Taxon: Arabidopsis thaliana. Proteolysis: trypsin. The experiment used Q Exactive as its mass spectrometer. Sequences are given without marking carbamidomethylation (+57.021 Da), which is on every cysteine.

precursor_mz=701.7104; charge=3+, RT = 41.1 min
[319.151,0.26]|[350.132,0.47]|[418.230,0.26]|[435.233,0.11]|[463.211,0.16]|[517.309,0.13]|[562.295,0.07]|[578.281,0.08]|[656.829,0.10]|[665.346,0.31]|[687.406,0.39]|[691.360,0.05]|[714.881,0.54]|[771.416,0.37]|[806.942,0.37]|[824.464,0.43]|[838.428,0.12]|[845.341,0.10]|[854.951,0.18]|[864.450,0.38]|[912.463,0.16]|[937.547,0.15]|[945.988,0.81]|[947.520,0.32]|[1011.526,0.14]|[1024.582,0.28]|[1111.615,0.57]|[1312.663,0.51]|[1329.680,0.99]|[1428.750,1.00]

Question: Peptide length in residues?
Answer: A total of 19 residues.

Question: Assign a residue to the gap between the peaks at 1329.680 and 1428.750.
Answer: The two peaks differ by 99.070; this matches valine (V), residue mass 99.068.

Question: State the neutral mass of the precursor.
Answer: 2102.109 Da. Working: subtract the proton mass 1.00728 from the m/z, then multiply by 3.

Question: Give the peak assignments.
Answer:
y4	418.230
y7	687.406
y8	824.464
y9	937.547
y10	1024.582
y11	1111.615
y12	1329.680
y12++	665.346
y13	1428.750
y13++	714.881
y14++	771.416
y15++	806.942
y16++	864.450
y17++	945.988
b5	562.295
y12-NH3	1312.663
y12-NH3++	656.829

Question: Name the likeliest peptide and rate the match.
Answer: LVYDALVW[+31.9898]SSLHGLVVGDK
Estimated probability: 0.90